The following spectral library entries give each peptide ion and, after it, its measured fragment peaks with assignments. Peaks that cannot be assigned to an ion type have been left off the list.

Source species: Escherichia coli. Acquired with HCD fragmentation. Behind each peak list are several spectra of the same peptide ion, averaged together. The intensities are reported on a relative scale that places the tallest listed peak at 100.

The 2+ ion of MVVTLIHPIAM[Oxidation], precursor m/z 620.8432
104.053 20 [Imm-M]
110.072 21 [Imm-H]
157.134 29 [IA-CO internal]
166.053 9 [y1]
173.092 4 [y2-CH4SO]
173.129 5 [VT-CO internal]
183.149 5 [PI-CO internal]
185.129 31 [IA internal]
201.123 7 [VT internal]
203.121 100 [a2]
211.144 6 [PI internal]
215.139 4 [TL internal]
231.116 53 [b2]
235.119 6 [HP internal]
237.090 15 [y2]
251.150 3 [IH internal]
282.181 7 [PIA internal]
330.187 7 [b3]
364.234 4 [LIH internal]
383.230 4 [y4-CH4SO]
413.222 4 [b4-H2O]
447.227 33 [y4]
465.282 11 [TLIH internal]
584.286 11 [y5]
697.371 7 [y6]
746.458 5 [y7-CH4SO]
810.455 8 [y7]
847.506 6 [y8-CH4SO]
911.502 20 [y8]
946.571 6 [y9-CH4SO]
1010.570 17 [y9]
Probability correct: 99%

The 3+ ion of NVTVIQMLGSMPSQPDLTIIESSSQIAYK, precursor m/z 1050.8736
226.119 9 [QP internal]
227.176 8 [II internal]
243.135 9 [IE internal]
245.132 12 [ML internal]
297.156 27 [b3-H2O]
310.176 29 [y2]
315.167 12 [b3]
326.172 20 [PDL internal]
381.214 32 [y3]
396.224 41 [b4-H2O]
414.236 20 [b4]
427.220 14 [PDLT internal]
494.299 17 [y4]
527.320 15 [b5]
540.305 10 [PDLTI internal]
638.318 13 [PSQPDL internal]
655.378 14 [b6]
709.388 21 [y6]
769.390 12 [b7-NH3]
786.418 35 [b7]
796.421 24 [y7]
882.479 16 [b8-NH3]
883.456 55 [y8]
899.506 32 [b8]
939.493 14 [b9-NH3]
956.519 17 [b9]
980.504 13 [y18-NH3++]
989.015 16 [y18++]
994.482 11 [y9-H2O]
1012.493 67 [y9]
1025.541 24 [b10-H2O]
1125.580 100 [y10]
1156.589 26 [b11-H2O]
1238.659 35 [y11]
1339.710 30 [y12]
1664.876 50 [y15]
Probability correct: 99%

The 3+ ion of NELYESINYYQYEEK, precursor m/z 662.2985
147.113 46 [y1]
216.098 43 [a2]
226.082 33 [b2-H2O]
244.093 100 [b2]
258.145 39 [y2-H2O]
276.156 40 [y2]
329.182 40 [a3]
357.177 99 [b3]
387.187 33 [y3-H2O]
405.198 19 [y3]
568.261 73 [y4]
678.309 24 [y5-H2O]
679.293 49 [y5-NH3]
696.320 49 [y5]
718.309 20 [b6-H2O]
859.383 95 [y6]
1022.443 40 [y7]
1136.486 34 [y8]
Probability correct: 99%

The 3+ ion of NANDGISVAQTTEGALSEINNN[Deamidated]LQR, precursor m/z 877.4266
101.071 23 [Imm-Q]
102.055 27 [Imm-E]
158.092 43 [a2]
175.119 98 [y1]
186.087 40 [b2]
187.071 11 [EG internal]
187.108 21 [SV internal]
200.104 15 [AQ internal]
215.139 39 [EI-CO internal]
217.082 12 [SE internal]
228.134 10 [IN internal]
229.119 9 [N[Deamidated]L internal]
243.134 18 [EI internal]
286.144 19 [DGI internal]
287.099 11 [NDG internal]
288.120 16 [TEG internal]
303.177 25 [y2]
329.185 21 [GALS internal]
416.262 100 [y3]
531.289 25 [y4]
568.237 15 [b6-NH3]
585.265 25 [b6]
645.331 28 [y5]
742.348 14 [y6-NH3]
759.376 70 [y6]
872.462 52 [y7]
1001.503 36 [y8]
1071.512 21 [b11]
1088.529 91 [y9]
1201.622 33 [y10]
1202.610 16 [y10 13C]
1329.686 28 [y12]
Probability correct: 95%